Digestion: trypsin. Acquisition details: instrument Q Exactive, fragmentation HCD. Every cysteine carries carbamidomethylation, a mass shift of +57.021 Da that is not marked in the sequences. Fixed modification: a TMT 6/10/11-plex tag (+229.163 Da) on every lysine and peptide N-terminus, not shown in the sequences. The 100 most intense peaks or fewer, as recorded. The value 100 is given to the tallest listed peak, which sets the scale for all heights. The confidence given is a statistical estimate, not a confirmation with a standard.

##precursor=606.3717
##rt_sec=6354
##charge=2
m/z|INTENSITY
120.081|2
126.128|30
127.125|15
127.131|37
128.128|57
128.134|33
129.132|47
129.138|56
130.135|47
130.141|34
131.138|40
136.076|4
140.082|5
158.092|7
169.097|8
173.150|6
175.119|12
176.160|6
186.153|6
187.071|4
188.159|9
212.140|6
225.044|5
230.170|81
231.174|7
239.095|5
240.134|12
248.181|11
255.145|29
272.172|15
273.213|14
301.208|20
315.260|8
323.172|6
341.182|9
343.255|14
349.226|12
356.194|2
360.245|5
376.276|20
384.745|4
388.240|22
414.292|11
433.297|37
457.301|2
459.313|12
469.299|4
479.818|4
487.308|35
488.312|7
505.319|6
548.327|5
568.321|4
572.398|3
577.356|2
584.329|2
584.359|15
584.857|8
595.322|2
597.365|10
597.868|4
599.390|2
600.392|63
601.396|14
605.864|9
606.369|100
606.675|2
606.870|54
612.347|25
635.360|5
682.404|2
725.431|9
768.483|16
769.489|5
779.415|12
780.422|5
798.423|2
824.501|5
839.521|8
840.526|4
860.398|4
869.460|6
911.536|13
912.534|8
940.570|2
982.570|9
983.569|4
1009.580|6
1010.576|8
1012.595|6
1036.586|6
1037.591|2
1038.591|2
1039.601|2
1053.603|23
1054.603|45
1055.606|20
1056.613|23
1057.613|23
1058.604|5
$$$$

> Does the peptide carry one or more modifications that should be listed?
Nope.

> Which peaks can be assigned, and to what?
126.128 (reporter); 127.125 (reporter); 127.131 (reporter); 128.128 (reporter); 128.134 (reporter); 129.132 (reporter); 129.138 (reporter); 130.135 (reporter); 130.141 (reporter); 131.138 (reporter); 158.092 (y_1-NH3); 175.119 (y_1); 230.170 (cleaved tag); 231.174 (cleaved tag 13C); 240.134 (int PAA); 255.145 (y_2-NH3); 272.172 (y_2); 273.213 (a_1); 301.208 (b_1); 341.182 (int PAAT); 356.194 (y_3-NH3); 360.245 (a_2); 388.240 (b_2); 459.313 (a_3); 469.299 (b_3-H2O); 487.308 (b_3); 488.312 (b_3 13C); 572.398 (a_4); 595.322 (y_6-NH3); 597.365 (precursor-H2O++); 597.868 (precursor-H2O++ 13C); 600.392 (b_4); 601.396 (b_4 13C); 606.369 (precursor++); 606.870 (precursor++ 13C); 612.347 (y_6); 725.431 (y_7); 768.483 (b_6); 769.489 (b_6 13C); 824.501 (y_8); 839.521 (b_7); 840.526 (b_7 13C); 911.536 (y_9); 912.534 (y_9 13C); 940.570 (b_8)

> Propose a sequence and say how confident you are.
ASVLPAATPR
Match probability: 99%

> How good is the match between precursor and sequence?
Computed m/z 606.3691, giving +4.3 ppm error.

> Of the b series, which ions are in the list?
b1, b2, b3, b4, b6, b7 and b8.

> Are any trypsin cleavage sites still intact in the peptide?
Missed cleavages: none.